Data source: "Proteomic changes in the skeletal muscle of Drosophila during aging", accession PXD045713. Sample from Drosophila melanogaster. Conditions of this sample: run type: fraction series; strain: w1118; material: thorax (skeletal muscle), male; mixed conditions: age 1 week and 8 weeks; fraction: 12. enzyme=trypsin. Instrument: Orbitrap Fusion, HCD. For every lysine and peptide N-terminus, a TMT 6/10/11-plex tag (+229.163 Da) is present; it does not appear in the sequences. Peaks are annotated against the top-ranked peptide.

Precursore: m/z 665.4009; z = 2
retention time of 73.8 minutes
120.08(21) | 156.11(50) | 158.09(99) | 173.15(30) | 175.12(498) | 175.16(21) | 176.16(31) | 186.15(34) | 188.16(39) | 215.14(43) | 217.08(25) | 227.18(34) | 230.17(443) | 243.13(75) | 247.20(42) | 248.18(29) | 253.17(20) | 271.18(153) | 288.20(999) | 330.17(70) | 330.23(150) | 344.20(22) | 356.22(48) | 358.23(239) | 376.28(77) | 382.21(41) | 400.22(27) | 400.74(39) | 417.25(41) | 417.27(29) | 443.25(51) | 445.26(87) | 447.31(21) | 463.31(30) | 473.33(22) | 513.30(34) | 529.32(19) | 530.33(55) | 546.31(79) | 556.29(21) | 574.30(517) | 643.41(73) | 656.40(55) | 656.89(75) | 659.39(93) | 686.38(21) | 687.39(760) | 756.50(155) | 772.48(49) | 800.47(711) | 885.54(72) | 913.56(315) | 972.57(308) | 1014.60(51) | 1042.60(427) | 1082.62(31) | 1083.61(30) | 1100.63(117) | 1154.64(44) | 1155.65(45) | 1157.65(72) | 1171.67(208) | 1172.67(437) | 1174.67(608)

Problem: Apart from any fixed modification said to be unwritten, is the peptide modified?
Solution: None to report.

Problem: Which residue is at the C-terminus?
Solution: The residue is arginine (R).

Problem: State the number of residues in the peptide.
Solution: It contains 9 residues.

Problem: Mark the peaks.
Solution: 175.12 [y1 +R] | 288.20 [y2 +I] | 417.25 [y3 +E] | 530.33 [y4 +L] | 643.41 [y5 +I] | 756.50 [y6 +I] | 885.54 [y7 +E] | 972.57 [y8 +S] | 358.23 [b1 +Q] | 445.26 [b2 +S] | 574.30 [b3 +E] | 687.39 [b4 +I] | 800.47 [b5 +I] | 913.56 [b6 +L] | 1042.60 [b7 +E] | 158.09 [y1-NH3] | 271.18 [y2-NH3] | 400.22 [y3-NH3] | 513.30 [y4-NH3] | 556.29 [b3-H2O] | 330.23 [a1] | 417.27 [a2] | 546.31 [a3] | 659.39 [a4] | 772.48 [a5] | 1014.60 [a7] | 656.40 [precursor-H2O++] | 656.89 [precursor-NH3++] | 215.14 [int. EI-CO] | 217.08 [int. SE] | 227.18 [int. II] | 243.13 [int. EI] | 330.17 [int. SEI] | 356.22 [int. EII] | 443.25 [int. SEII] | 230.17 [cleaved tag]

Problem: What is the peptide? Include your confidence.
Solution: QSEIILEIR
Estimated confidence: confident